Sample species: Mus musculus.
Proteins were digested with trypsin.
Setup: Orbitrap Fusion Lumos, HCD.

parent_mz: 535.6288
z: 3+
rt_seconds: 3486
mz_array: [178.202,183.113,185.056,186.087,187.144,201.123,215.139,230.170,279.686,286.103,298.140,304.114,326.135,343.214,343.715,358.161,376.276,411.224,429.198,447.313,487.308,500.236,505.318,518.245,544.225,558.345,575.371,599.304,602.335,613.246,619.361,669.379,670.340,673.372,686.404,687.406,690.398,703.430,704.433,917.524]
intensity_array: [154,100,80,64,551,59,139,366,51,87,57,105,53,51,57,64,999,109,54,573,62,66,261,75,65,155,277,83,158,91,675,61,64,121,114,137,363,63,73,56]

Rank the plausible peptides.
TLTSDVANLANEK(+229.16), 99%

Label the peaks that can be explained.
* 376.276 = y1+
* 619.361 = y3+
* 187.144 = a2+
* 230.170 = intact tag
* 690.398 = y4+
* 505.318 = y2+
* 602.335 = y3-NH3+
* 215.139 = b2+
* 673.372 = y4-NH3+
* 304.114 = internal TSD
* 286.103 = internal TSD-H2O
* 599.304 = b6-H2O+
* 518.245 = b5+
* 500.236 = b5-H2O+
* 186.087 = internal AN
* 670.340 = b7-H2O+
* 487.308 = y2-H2O+
* 917.524 = y6+

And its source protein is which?
Rho-associated protein kinase 2 (Rock2, P70336), residues 977 to 989.

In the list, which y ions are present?
y1, y2, y3, y4 and y6.